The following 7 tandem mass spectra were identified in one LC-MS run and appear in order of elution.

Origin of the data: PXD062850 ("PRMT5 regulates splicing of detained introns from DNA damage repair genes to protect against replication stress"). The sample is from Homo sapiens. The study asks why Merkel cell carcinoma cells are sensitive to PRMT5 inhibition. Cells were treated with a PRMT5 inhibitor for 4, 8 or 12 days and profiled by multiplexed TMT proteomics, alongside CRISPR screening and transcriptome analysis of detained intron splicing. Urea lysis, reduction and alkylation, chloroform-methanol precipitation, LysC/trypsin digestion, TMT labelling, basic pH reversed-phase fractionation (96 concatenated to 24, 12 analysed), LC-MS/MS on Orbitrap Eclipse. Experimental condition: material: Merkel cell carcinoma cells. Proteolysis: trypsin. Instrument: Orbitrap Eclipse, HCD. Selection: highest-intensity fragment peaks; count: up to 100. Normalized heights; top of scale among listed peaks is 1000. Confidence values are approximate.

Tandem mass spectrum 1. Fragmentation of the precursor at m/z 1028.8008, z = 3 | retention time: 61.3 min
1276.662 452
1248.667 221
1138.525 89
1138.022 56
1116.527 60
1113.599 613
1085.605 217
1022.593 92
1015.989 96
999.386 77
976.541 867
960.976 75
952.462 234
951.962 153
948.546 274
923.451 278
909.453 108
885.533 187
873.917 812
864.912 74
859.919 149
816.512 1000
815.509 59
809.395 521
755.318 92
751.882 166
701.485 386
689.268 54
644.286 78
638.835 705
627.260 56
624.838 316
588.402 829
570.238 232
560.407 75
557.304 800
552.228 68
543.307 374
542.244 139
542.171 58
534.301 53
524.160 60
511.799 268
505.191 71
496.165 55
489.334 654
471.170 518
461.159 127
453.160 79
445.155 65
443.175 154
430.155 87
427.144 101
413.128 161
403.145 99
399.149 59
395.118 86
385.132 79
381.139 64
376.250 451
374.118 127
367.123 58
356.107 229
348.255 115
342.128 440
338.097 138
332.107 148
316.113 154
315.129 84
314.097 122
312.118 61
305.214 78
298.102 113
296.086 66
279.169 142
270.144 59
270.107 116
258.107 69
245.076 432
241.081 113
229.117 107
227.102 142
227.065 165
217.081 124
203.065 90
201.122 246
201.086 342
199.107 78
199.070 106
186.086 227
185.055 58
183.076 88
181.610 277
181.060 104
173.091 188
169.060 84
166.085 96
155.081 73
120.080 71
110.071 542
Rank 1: [TMTpro]-ALVLDC[Carbamidomethyl]HYPEDEVGQEDEAESDIF (very high)
Calculated monoisotopic mass: 3083.3878 Da; Intensity explained: 79%; Backbone bonds with an ion: 17 of 23; From protein: Complement component 1 Q subcomponent-binding protein, mitochondrial (C1QBP, Q07021); Protein positions: 181-204
Labelled peaks:
H immonium	110.071
F immonium	120.080
y(1)	166.085
EA-CO internal	173.091
EA-H2O internal	183.076
SD-H2O internal	185.055
GQ internal	186.086
ES-H2O internal	199.070
PE-CO internal	199.107
EA internal	201.086
LD-CO internal	201.122
SD internal	203.065
ES internal	217.081
ED-H2O internal	227.065
PE internal	227.102
LD internal	229.117
ED internal	245.076
QE internal	258.107
y(2)	279.169
DEA-H2O internal	298.102
tag ion	305.214
ESD-H2O internal	314.097
GQE internal	315.129
DEA internal	316.113
ESD internal	332.107
PED internal	342.128
a(1)	348.255
EDE-H2O internal	356.107
EDE internal	374.118
b(1)	376.250
AESD internal	403.145
GQED internal	430.155
EDEA internal	445.155
C[Carbamidomethyl]HY internal	461.159
PEDE internal	471.170
b(2)	489.334
YPED internal	505.191
b(7)^2	557.304
a(3)	560.407
PEDEV internal	570.238
b(3)	588.402
PEDEVG internal	627.260
b(8)^2	638.835
b(4)	701.485
b(10)^2	751.882
b(11)^2	809.395
b(5)	816.512
b(12)-H2O^2	864.912
b(12)^2	873.917
b(13)^2	923.451
a(6)	948.546
b(14)^2	951.962
b(14)^2 isotope	952.462
b(6)	976.541
b(15)^2	1015.989
a(7)	1085.605
b(7)	1113.599
b(17)^2	1138.022
b(17)^2 isotope	1138.525
a(8)	1248.667
b(8)	1276.662

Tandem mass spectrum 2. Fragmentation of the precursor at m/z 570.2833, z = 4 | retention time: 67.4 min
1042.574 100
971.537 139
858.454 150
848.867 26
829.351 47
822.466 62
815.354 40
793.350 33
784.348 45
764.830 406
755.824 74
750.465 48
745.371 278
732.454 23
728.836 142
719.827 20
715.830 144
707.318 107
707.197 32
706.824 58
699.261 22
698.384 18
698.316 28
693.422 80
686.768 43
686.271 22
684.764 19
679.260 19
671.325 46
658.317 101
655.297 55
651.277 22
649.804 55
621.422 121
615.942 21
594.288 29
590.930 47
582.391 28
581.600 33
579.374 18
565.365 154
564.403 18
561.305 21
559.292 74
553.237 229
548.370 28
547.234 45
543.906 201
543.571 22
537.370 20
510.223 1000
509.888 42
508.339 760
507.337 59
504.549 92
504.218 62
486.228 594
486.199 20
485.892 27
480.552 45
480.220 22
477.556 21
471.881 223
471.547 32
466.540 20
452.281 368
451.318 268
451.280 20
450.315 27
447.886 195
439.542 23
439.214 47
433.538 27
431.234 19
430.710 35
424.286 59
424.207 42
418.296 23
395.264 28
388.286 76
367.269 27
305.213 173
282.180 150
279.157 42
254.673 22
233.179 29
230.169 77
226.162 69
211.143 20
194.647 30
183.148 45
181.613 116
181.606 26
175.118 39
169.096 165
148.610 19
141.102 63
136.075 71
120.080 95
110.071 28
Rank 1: [TMTpro]-FLQEFYQDDELGK[TMTpro] and a calcium ion in place of two protons (+37.947 Da), position not fixed by the fragments (high)
From protein: DNA replication licensing factor MCM7 (MCM7, P33993); Protein positions: 16-28
Labelled peaks:
F immonium	120.080
Y immonium	136.075
y(1)^2	226.162
y(2)^2	254.673
tag ion	305.213
a(1)	424.286
y(1)	451.318
b(1)	452.281
y(2)	508.339
a(2)	537.370
b(2)	565.365
y(3)	621.422
y(8)^2	655.297
b(3)	693.422
y(9)-H2O^2	719.827
y(9)^2	728.836
y(4)-H2O	732.454
y(4)	750.465
y(10)-H2O^2	784.348
y(10)^2	793.350
b(4)	822.466
y(11)-NH3^2	848.867

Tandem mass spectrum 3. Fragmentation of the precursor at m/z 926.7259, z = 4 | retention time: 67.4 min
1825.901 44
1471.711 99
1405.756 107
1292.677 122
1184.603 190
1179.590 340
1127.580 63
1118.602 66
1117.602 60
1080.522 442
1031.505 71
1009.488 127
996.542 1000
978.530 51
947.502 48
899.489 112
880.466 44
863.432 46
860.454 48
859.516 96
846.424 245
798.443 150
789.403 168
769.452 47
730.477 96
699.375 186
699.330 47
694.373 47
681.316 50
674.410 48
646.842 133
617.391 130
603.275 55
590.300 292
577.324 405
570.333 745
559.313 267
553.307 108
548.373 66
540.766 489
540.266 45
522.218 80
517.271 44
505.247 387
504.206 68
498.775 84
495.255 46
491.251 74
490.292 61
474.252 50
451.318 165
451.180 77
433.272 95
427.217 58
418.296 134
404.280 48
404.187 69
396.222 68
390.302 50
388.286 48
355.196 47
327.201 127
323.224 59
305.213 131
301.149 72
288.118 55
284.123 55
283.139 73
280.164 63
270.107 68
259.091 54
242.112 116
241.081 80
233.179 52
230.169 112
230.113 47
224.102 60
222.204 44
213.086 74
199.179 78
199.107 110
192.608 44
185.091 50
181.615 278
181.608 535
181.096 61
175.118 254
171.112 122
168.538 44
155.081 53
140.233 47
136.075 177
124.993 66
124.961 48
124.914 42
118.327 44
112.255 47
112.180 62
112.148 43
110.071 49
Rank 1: [TMTpro]-QGSPN[Deamidated]GYAVLLATQATPSGLGTEGMPTVEPGLQR picked at isotope +1 (high)
Calculated monoisotopic mass: 3701.8895 Da; Intensity explained: 58%; Backbone bonds with an ion: 20 of 33; From protein: Putative RNA-binding protein 15B (RBM15B, Q8NDT2); Protein positions: 785-818
Labelled peaks:
Y immonium	136.075
PG internal	155.081
AV internal	171.112
y(1)	175.118
TP-H2O internal	181.096
SP internal	185.091
TP internal	199.107
PN[Deamidated] internal	213.086
GSP-H2O internal	224.102
TQ internal	230.113
GSP internal	242.112
PN[Deamidated]G internal	270.107
ATQ-H2O internal	283.139
EPG internal	284.123
GTE internal	288.118
ATQ internal	301.149
tag ion	305.213
PSGL internal	355.196
PGLQ internal	396.222
PTVE internal	427.217
b(1)	433.272
b(2)	490.292
y(9)^2	498.775
PN[Deamidated]GYA internal	504.206
y(5)-NH3	553.307
b(3)-H2O	559.313
y(5)	570.333
b(3)	577.324
PN[Deamidated]GYAV internal	603.275
y(13)-NH3^2	699.330
y(6)	699.375
b(5)	789.403
y(7)	798.443
b(6)	846.424
y(8)	899.489
y(9)-H2O	978.530
y(9)	996.542
b(7)	1009.488
b(8)	1080.522
y(10)	1127.580
b(9)	1179.590
y(11)	1184.603
b(10)	1292.677
b(11)	1405.756
y(14)	1471.711
y(18)	1825.901

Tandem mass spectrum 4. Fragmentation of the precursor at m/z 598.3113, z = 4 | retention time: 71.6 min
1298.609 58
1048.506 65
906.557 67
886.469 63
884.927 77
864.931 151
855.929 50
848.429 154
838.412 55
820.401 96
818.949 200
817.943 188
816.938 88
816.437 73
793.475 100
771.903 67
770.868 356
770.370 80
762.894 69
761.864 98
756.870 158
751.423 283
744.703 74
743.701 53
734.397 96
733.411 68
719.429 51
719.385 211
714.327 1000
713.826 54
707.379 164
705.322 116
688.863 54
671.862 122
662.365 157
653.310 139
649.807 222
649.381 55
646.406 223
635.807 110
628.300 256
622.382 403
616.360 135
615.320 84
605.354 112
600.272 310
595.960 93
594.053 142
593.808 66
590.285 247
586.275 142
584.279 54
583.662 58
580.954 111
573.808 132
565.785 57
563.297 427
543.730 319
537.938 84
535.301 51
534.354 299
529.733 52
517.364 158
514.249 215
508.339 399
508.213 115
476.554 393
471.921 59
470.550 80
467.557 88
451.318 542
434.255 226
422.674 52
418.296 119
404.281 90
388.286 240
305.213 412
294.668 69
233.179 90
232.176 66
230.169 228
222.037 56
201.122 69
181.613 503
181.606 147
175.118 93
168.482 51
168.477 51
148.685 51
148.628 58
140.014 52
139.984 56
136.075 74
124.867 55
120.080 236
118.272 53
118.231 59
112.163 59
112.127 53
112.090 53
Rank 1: [TMTpro]-EEVGEEAIVELVENGK[TMTpro] with a calcium ion in place of two protons (+37.947 Da) (unlocalised) (high)
From protein: Myosin-9 (MYH9, P35579); Protein positions: 48-63
Labelled peaks:
tag ion	305.213
b(1)	434.255
y(1)	451.318
y(2)	508.339
a(2)	535.301
b(2)	563.297
y(7)^2	565.785
p-H2O^4	593.808
p-NH3^4	594.053
y(3)-NH3	605.354
y(8)^2	615.320
y(3)	622.382
b(3)	662.365
y(9)^2	671.862
y(10)^2	707.379
b(4)	719.385
y(4)-H2O	733.411
y(4)-NH3	734.397
y(4)	751.423
y(11)-H2O^2	762.894
y(11)^2	771.903
b(5)	848.429
y(13)-H2O^2	855.929
y(13)^2	864.931
b(7)	1048.506

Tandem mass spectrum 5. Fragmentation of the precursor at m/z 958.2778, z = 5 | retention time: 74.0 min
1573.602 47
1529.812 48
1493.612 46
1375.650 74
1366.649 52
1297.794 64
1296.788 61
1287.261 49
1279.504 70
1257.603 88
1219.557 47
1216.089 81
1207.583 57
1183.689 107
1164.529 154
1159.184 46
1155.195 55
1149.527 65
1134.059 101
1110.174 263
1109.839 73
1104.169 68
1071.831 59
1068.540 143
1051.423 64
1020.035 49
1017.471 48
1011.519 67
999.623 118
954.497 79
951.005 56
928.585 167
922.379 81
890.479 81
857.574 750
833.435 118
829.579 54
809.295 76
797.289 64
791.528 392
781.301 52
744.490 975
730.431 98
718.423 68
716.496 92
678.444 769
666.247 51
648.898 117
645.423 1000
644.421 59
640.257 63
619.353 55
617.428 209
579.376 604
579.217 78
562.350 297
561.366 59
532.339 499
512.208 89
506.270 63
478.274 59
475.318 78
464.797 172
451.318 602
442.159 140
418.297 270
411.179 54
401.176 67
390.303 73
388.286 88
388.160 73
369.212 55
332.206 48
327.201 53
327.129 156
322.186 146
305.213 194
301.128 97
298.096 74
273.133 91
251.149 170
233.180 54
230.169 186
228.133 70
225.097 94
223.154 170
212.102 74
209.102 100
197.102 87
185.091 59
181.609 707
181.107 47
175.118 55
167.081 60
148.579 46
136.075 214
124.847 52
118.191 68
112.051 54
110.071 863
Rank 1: [TMTpro]-LGGIVLPNDGQC[Carbamidomethyl]HLENNMYTMSHYYDYPSIAHLVQK[TMTpro] picked at isotope +1 (very high)
Calculated monoisotopic mass: 4785.3639 Da; Intensity explained: 79%; Backbone bonds with an ion: 21 of 35; From protein: Integrin beta-1 (ITGB1, P05556); Protein positions: 290-325
Labelled peaks:
H immonium	110.071
Y immonium	136.075
PS-H2O internal	167.081
AH-CO internal	181.107
PS internal	185.091
SH-CO internal	197.102
AH internal	209.102
PN internal	212.102
HL-CO internal	223.154
SH internal	225.097
VQ internal	228.133
HL internal	251.149
HY-CO internal	273.133
C[Carbamidomethyl]H internal	298.096
HY internal	301.128
tag ion	305.213
IAH internal	322.186
PND internal	327.129
GGIV internal	327.201
PSIA internal	369.212
SHY internal	388.160
a(1)	390.303
C[Carbamidomethyl]HL internal	411.179
b(1)	418.297
YYD internal	442.159
y(1)	451.318
y(5)^2	464.797
b(2)	475.318
HLVQ internal	478.274
PSIAH internal	506.270
PNDGQ internal	512.208
b(3)	532.339
y(2)-H2O	561.366
y(2)-NH3	562.350
HYYD internal	579.217
y(2)	579.376
a(4)	617.428
PSIAHL internal	619.353
b(4)	645.423
y(9)^2	648.898
y(3)	678.444
a(5)	716.496
y(10)^2	730.431
b(5)	744.490
y(4)	791.528
a(6)	829.579
b(13)^2	833.435
b(6)	857.574
y(5)	928.585
y(13)^2	951.005
b(15)^2	954.497
y(6)	999.623
b(16)^2	1011.519
b(17)^2	1068.540
b(26)^3	1109.839
b(26)^3 isotope	1110.174
b(18)^2	1134.059
b(9)	1183.689
b(20)-NH3^2	1257.603
y(9)	1296.788
y(9) isotope	1297.794
b(22)-NH3^2	1366.649

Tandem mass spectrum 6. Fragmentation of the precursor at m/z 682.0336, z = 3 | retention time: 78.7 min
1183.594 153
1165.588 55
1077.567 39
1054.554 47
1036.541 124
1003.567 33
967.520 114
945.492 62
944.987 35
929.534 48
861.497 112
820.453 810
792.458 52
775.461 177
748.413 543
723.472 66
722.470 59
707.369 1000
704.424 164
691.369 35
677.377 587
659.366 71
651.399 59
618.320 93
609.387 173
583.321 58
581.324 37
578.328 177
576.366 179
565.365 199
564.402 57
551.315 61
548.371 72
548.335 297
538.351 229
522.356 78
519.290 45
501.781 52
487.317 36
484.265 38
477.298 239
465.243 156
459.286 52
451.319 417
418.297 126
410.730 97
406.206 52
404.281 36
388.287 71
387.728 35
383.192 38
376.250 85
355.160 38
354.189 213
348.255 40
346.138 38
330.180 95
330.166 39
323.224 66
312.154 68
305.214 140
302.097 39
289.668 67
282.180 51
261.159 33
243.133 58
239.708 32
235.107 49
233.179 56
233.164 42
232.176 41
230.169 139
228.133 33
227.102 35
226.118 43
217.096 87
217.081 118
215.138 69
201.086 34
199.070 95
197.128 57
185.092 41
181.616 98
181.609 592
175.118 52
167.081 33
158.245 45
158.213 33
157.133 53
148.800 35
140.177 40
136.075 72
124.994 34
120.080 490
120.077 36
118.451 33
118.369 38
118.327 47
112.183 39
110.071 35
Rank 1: [TMTpro]-C[Carbamidomethyl]LELFSELAED[Dehydrated]K[TMTpro] (high)
Calculated monoisotopic mass: 2043.0844 Da; Intensity explained: 53%; Backbone bonds with an ion: 11 of 11; From protein: Heat shock protein HSP 90-beta (HSP90AB1, P08238); Protein positions: 412-423
Labelled peaks:
F immonium	120.080
SE-H2O internal	199.070
AE internal	201.086
LE-CO internal	215.138
SE internal	217.081
FS-H2O internal	217.096
LF-CO internal	233.164
FS internal	235.107
LE internal	243.133
LF internal	261.159
tag ion	305.214
SEL-H2O internal	312.154
SEL internal	330.166
y(1)	451.319
b(1)	465.243
y(2)	548.335
b(2)	578.328
y(3)-H2O	659.366
y(3)	677.377
b(3)	707.369
y(4)	748.413
a(4)	792.458
b(4)	820.453
y(5)	861.497
b(5)	967.520
b(6)-H2O	1036.541
b(6)	1054.554
y(7)	1077.567
b(7)-H2O	1165.588
b(7)	1183.594

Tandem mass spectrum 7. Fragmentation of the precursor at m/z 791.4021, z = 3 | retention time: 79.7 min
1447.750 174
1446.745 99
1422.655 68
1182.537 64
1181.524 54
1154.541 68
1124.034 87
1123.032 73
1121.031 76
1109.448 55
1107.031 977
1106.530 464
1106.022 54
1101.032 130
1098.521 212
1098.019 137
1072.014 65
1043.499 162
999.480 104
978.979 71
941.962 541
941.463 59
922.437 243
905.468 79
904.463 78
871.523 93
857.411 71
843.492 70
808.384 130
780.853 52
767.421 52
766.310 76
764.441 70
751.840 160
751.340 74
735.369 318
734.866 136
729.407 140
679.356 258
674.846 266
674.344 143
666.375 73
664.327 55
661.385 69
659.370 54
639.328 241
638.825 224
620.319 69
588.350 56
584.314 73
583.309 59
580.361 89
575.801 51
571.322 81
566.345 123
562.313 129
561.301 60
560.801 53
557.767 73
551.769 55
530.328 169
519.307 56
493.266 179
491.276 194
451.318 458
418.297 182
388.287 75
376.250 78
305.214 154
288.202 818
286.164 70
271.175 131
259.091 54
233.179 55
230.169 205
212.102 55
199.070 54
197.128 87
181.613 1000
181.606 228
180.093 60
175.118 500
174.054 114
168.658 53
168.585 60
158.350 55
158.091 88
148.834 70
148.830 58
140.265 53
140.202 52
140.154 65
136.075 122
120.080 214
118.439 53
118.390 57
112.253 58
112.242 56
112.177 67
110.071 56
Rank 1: [TMTpro]-ADAVQDSEMVELVELEIR + a sodium ion in place of a proton (+21.982 Da) (site open) (high)
From protein: Elongation factor Tu, mitochondrial (TUFM, P49411); Protein positions: 186-203
Labelled peaks:
y(1)-NH3	158.091
y(1)	175.118
y(2)-NH3	271.175
y(2)	288.202
tag ion	305.214
b(1)	376.250
b(2)	491.276
y(4)	530.328
b(3)	562.313
y(5)	659.370
b(4)	661.385
y(12)^2	734.866
y(7)	871.523
b(6)	904.463
b(6) isotope	905.468
y(16)^2	941.463